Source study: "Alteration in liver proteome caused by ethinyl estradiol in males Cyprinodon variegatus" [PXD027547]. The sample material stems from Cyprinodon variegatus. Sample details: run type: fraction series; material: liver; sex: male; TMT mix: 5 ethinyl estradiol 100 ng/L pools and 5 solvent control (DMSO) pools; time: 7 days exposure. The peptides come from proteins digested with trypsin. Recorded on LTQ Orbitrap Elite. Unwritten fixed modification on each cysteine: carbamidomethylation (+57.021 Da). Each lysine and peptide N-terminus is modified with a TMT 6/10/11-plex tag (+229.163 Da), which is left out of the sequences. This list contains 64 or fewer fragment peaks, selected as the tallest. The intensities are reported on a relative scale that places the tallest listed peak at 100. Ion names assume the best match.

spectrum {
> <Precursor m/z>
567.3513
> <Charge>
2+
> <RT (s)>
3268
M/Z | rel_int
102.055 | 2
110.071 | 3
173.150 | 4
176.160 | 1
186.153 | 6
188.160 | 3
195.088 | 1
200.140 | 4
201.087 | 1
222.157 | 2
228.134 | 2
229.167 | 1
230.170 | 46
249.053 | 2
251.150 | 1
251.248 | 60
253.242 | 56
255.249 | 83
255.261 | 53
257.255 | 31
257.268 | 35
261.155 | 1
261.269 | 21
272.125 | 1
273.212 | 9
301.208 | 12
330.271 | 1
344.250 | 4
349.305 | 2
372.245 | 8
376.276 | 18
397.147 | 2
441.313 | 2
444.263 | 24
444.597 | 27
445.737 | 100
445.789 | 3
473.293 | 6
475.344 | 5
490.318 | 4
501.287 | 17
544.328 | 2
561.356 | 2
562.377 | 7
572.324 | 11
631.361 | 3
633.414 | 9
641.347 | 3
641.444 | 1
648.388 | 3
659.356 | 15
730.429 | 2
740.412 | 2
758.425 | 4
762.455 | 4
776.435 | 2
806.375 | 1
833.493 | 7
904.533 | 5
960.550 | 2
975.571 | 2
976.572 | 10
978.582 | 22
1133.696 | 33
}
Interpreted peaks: 376.276 y1+ +K; 475.344 y2+ +V; 562.377 y3+ +S; 633.414 y4+ +A; 762.455 y5+ +E; 833.493 y6+ +A; 301.208 b1+ +A; 372.245 b2+ +A; 501.287 b3+ +E; 572.324 b4+ +A; 659.356 b5+ +S; 758.425 b6+ +V; 641.347 b5-H2O+; 740.412 b6-H2O+; 273.212 a1+; 344.250 a2+; 473.293 a3+; 544.328 a4+; 631.361 a5+; 730.429 a6+; 1133.696 p+; 102.055 imm E; 230.170 whole tag
Plausible peptides: {"AAEASVK": 0.99}
PTMs: only the fixed ones | Error: +2.0 ppm | Bond coverage: 6 of 6 | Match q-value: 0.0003 | Protein match: ATP synthase F1 subunit epsilon (A0A3Q2G902)